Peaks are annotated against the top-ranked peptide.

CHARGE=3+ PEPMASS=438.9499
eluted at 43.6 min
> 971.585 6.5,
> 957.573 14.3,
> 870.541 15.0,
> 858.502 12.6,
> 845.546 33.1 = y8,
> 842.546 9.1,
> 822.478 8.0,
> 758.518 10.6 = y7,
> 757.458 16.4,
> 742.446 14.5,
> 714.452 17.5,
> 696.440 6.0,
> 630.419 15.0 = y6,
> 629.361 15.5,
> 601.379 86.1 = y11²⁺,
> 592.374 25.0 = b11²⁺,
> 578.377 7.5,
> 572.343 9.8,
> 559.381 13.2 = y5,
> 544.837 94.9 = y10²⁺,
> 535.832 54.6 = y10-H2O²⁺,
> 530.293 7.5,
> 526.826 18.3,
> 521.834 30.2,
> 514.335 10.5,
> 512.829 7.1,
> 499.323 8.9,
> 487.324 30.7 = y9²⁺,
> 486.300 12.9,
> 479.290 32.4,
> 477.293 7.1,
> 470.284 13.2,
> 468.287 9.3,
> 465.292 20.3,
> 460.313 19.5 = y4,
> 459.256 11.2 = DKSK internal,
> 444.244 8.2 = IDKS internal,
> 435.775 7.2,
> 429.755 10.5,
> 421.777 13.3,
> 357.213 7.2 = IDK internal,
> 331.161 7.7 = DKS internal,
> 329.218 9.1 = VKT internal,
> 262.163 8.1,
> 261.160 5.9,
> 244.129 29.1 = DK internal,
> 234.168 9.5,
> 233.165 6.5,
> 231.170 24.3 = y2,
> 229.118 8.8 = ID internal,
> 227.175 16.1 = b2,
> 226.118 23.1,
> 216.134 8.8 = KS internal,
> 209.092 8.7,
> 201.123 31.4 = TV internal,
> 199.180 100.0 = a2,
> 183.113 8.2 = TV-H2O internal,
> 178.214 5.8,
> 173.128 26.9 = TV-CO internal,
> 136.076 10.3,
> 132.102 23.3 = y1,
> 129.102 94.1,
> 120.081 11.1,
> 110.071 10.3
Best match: IIDKSKAVKTVL (99%)
Mods: none
Formula: C60H111N15O17
Precursor error: -0.3 ppm
Backbone bonds with an ion: 10 of 11
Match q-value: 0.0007
Protein: Hydroxymethylglutaryl-CoA synthase, mitochondrial (HMGCS2, P54868)
Position in protein: 134-145
Organism: Homo sapiens
Observed mass: 1313.828 Da
Stretches of unproven order: K9-T10

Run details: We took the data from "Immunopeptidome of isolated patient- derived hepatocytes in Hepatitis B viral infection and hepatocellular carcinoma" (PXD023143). Sample origin: Homo sapiens. Experimental condition: extract: HLA-I bound peptides (immunoprecipitation). Protease digestion: not performed. MS instrument: Orbitrap Fusion Lumos | fragmentation: HCD.